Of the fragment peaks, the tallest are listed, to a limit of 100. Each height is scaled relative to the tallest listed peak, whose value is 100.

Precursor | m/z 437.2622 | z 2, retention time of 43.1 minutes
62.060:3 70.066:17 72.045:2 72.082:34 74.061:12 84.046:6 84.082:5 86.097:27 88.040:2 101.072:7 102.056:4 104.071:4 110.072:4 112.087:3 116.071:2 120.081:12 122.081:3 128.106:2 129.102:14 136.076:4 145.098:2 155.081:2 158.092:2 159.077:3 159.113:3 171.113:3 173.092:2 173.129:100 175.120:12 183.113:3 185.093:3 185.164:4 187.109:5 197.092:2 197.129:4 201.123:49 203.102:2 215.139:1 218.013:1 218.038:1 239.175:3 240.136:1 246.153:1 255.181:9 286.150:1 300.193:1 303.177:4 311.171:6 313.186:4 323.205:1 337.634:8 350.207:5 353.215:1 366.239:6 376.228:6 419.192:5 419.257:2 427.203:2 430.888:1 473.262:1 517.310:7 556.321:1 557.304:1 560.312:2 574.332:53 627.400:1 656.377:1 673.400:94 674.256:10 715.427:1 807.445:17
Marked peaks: 175.120 (y(1)), 246.153 (y(2)), 303.177 (y(3)), 517.310 (y(5)), 574.332 (y(6)), 673.400 (y(7)), 201.123 (b(2)), 300.193 (b(3)), 158.092 (y(1)-NH3), 286.150 (y(3)-NH3), 556.321 (y(6)-H2O), 557.304 (y(6)-NH3), 656.377 (y(7)-NH3), 183.113 (b(2)-H2O), 74.061 (a(1)), 173.129 (a(2)), 159.077 (int. TG), 171.113 (int. GL), 197.129 (int. LT-H2O), 215.139 (int. LT), 72.082 (imm(V)), 86.097 (imm(L/I)), 112.087 (imm(R-NH3))
Matches:
1) TVVGLTGAR | 0.99
Modifications: none; Formula: C37H68N12O12; Precursor mass error: +2.2 ppm; Backbone bonds with an ion: 6 of 8; Organism: Homo sapiens; Measured neutral mass: 872.510 Da

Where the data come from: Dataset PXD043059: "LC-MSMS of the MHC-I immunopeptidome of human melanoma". The sample comes from Homo sapiens. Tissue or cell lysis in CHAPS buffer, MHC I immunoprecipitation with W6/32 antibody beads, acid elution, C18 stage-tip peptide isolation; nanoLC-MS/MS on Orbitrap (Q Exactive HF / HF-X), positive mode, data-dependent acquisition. Digestion: none; peptides measured without protease treatment.